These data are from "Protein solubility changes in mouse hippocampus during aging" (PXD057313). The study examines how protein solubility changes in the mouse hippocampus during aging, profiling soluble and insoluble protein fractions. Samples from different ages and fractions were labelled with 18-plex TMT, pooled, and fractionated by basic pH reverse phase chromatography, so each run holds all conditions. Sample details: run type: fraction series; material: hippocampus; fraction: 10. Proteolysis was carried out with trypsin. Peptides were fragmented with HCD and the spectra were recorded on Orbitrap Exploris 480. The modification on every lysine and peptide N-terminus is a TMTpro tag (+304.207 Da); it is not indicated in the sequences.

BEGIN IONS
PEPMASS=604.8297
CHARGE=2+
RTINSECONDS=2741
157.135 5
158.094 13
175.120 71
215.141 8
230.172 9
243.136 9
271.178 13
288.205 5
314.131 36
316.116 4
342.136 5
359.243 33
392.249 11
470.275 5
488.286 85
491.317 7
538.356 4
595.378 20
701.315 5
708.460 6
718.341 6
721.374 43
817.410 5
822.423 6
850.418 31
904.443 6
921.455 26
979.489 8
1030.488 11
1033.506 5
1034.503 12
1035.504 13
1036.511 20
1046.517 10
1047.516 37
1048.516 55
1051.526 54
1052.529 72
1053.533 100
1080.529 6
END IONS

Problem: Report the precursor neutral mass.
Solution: Evaluating 2 × (m/z − 1.00728) gives 1207.645 Da.

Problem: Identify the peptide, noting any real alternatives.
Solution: SVDDEALR [0.99]

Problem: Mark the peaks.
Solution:
158.094 y1-NH3
175.120 y1
271.178 y2-NH3
288.205 y2
316.116 int DEA
359.243 y3
392.249 b1
470.275 y4-H2O
488.286 y4
491.317 b2
701.315 y6-NH3
718.341 y6
721.374 b4
817.410 y7
822.423 a5
850.418 b5
921.455 b6

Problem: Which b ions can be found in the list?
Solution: b1, b2, b4, b5 and b6.

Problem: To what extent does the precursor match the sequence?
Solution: We calculate m/z 604.8257, so the error is +6.6 ppm.

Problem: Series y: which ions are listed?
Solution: y1, y2, y3, y4, y6 and y7.

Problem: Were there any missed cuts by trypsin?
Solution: None.